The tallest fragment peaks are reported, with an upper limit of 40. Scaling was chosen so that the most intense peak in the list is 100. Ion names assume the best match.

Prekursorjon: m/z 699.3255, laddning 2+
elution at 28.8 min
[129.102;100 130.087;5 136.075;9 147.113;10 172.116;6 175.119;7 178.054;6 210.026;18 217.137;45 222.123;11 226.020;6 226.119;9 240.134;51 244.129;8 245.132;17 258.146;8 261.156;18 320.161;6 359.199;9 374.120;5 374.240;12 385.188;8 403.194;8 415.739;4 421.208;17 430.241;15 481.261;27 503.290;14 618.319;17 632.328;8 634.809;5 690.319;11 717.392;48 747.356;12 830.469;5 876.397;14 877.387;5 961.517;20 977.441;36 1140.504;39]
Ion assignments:
- 129.102: y1-H2O
- 130.087: y1-NH3
- 136.075: imm. Y
- 147.113: y1
- 240.134: b2-H2O
- 244.129: y2-NH3
- 258.146: b2
- 261.156: y2
- 374.120: int. EDE
- 374.240: y3
- 403.194: b3-H2O
- 421.208: b3
- 503.290: y4
- 632.328: y5
- 634.809: y10^2
- 690.319: p-H2O^2
- 747.356: y6
- 876.397: y7
- 977.441: y8
- 1140.504: y9
Candidate: EKYTEDEELNK
ID confidence: secure, 99%
Modifications: none
Formula: C59H92N14O25
Monoisotopic mass: 1396.6358 Da
Mass error: +0.5 ppm
Bonds covered: 10 of 10
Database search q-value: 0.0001
Observed mass: 1396.636 Da

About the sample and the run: The sample was digested using trypsin. Mass spectrometer Q Exactive, fragmentation HCD.